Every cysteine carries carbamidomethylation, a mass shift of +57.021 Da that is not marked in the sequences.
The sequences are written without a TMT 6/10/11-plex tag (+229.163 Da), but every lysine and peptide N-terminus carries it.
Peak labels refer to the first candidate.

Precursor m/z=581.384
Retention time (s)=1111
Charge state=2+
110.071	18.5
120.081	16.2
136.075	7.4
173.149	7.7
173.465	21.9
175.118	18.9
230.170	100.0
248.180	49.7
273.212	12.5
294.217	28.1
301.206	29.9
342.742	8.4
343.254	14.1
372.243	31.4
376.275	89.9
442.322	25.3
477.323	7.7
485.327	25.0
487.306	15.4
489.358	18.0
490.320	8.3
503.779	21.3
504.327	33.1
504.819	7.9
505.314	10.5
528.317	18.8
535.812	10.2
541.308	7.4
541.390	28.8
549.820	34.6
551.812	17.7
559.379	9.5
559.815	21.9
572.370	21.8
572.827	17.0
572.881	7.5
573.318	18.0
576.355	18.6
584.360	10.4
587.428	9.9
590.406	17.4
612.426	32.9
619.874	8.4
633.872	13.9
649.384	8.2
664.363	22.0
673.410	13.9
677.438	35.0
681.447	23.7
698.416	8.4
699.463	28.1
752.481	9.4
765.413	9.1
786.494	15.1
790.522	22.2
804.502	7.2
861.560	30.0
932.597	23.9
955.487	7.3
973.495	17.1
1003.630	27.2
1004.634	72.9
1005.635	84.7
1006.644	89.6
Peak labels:
230.170	intact tag
273.212	a1
301.206	b1
372.243	b2
376.275	y1
485.327	b3
489.358	y2
590.406	y3
673.410	b5
677.438	y4
786.494	b6
790.522	y5
861.560	y6
Best candidate: AALSTLK
Posterior probability: 0.99
Other contenders: none
Chemical formula: C47[13C]8H98N10[15N]2O14
Theoretical neutral mass: 1160.7535 Da
Cleavages seen: 6 of 6
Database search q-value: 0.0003
Protein: Peroxisomal ATPase PEX6 (CTHT_0057860, G0SCN5)
Taxon: Chaetomium thermophilum
Observed mass: 1160.753 Da
Residues the ladder does not order: none

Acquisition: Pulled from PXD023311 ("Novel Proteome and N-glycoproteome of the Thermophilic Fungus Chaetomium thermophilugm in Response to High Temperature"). Source organism: Thermochaetoides thermophila. Sample conditions: strain: CGMCC 3.17990; material: mycelium; medium: CCM medium; time: 3 days growth; temperature: 30, 50 and 55 °C mixed in one TMT set; fraction: 6. The proteins had been digested by trypsin. Spectra from Q Exactive Plus, fragmentation method HCD.